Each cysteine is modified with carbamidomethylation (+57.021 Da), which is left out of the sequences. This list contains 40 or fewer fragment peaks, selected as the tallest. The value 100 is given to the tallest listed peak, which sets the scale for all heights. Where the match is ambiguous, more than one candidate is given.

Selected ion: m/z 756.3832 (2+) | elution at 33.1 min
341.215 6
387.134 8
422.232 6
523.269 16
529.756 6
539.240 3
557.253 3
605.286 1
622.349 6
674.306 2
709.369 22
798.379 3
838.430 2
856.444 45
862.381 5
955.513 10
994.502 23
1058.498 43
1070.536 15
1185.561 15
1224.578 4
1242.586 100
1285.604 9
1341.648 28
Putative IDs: {"VAVGDDVFSVTTSSK": "99%"}
PTMs: none | Calculated monoisotopic mass: 1510.7515 Da | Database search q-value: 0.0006 | Neutral mass: 1510.752 Da | Residues the ladder does not order: V1-A2, T12-K15
Ion assignments:
341.215 6 ?
387.134 8 ?
422.232 6 y4
523.269 16 y5
529.756 6 ?
539.240 3 b6-H2O
557.253 3 b6
605.286 1 ?
622.349 6 y6
674.306 2 ?
709.369 22 y7
798.379 3 ?
838.430 2 y8-H2O
856.444 45 y8
862.381 5 ?
955.513 10 y9
994.502 23 ?
1058.498 43 ?
1070.536 15 y10
1185.561 15 y11
1224.578 4 y12-H2O
1242.586 100 y12
1285.604 9 ?
1341.648 28 y13

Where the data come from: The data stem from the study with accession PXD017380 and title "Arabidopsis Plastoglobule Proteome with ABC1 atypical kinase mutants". Sample source (organism): Arabidopsis thaliana. Cleavage enzyme: trypsin. Spectrometer: Q Exactive.